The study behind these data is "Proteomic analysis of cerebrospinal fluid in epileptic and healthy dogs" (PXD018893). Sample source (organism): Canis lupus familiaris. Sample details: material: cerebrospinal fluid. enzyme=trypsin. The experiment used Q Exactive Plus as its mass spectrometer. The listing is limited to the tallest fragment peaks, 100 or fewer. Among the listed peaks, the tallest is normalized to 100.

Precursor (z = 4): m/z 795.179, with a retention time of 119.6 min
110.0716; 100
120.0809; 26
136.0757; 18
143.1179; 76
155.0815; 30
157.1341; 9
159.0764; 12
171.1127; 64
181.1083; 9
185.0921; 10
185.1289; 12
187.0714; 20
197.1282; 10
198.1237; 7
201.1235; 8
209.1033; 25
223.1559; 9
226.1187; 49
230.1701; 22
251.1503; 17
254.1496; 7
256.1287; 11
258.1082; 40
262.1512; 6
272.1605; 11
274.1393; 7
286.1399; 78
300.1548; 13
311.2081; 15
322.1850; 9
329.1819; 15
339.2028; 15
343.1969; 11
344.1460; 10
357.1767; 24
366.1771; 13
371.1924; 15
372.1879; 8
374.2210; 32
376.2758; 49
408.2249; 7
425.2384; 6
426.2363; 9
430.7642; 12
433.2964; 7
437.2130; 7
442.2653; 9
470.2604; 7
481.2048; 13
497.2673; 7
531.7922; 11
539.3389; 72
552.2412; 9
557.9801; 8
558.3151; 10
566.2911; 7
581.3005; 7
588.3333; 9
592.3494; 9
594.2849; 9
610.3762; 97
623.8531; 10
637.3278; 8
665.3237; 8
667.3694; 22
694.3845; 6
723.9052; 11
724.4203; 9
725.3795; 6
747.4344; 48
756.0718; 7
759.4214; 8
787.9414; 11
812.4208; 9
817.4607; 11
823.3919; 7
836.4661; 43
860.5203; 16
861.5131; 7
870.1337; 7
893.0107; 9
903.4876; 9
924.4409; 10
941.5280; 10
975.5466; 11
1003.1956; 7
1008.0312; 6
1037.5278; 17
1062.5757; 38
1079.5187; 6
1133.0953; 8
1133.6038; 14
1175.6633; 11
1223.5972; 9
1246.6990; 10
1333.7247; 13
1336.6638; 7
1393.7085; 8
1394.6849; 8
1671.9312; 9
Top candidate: VADALTTAVAHLDDLPGALSALSDLHAYK(+229.16)
P(correct): 0.99
Formula: C139[13C]4H230N35[15N]O45
Calculated mass: 3176.6920 Da
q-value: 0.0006
Measured neutral mass: 3176.687 Da
Matched peaks:
| m/z | ion |
|---|---|
| 110.07 | Imm-H |
| 610.38 | y3 |
| 286.14 | b3 |
| 143.12 | a2 |
| 539.34 | y2 |
| 171.11 | b2 |
| 376.28 | y1 |
| 226.12 | int(PGA) |
| 747.43 | y4 |
| 836.47 | y14²⁺ |
| 258.11 | int(ADA) |
| 1062.58 | y7 |
| 374.22 | y4²⁺ |
| 155.08 | int(PG) |
| 209.10 | int(AH) |
| 357.18 | b4 |
| 230.17 | intact tag |
| 667.37 | y10²⁺ |
| 187.07 | int(AD) |
| 136.08 | Imm-Y |
| 251.15 | int(HL) |
| 860.52 | y5 |
| 371.19 | int(ADAL) |
| 339.20 | int(LPGA) |
| 329.18 | a4 |
| 366.18 | int(HLD) |
| 481.20 | int(HLDD) |
| 300.15 | int(DAL) |
| 1333.72 | y10 |
| 185.13 | int(AL) |
| 159.08 | int(SA) |
| 430.76 | y5²⁺ |
| 975.55 | y6 |
| 1175.66 | y8 |
| 256.13 | int(TTA-H2O) |
| 343.20 | int(TAVA) |
| 723.91 | y11²⁺ |
| 531.79 | y7²⁺ |
| 787.94 | y13²⁺ |
| 272.16 | int(TAV) |
| 1246.70 | y9 |
| 623.85 | y9²⁺ |
| 344.15 | int(LDD) |
| 558.32 | y14³⁺ M+1 |
| 223.16 | int(HL-CO) |
| 588.33 | y8²⁺ |
| 181.11 | int(AH-CO) |
| 903.49 | y24³⁺ |
| 157.13 | int(AL-CO) |
| 1671.93 | y14 |
| 442.27 | a5 |
| 893.01 | y15²⁺ |
| 322.19 | int(AHL) |
| 426.24 | int(PGALS) |
| 201.12 | int(LS) |
| 557.98 | y14³⁺ |
| 1003.20 | y27³⁺ |
| 254.15 | int(TAV-H2O) |
| 274.14 | int(TTA) |
| 470.26 | b5 |
| 437.21 | int(AHLD) |
| 725.38 | b8-H2O |
| 1008.03 | y17²⁺ |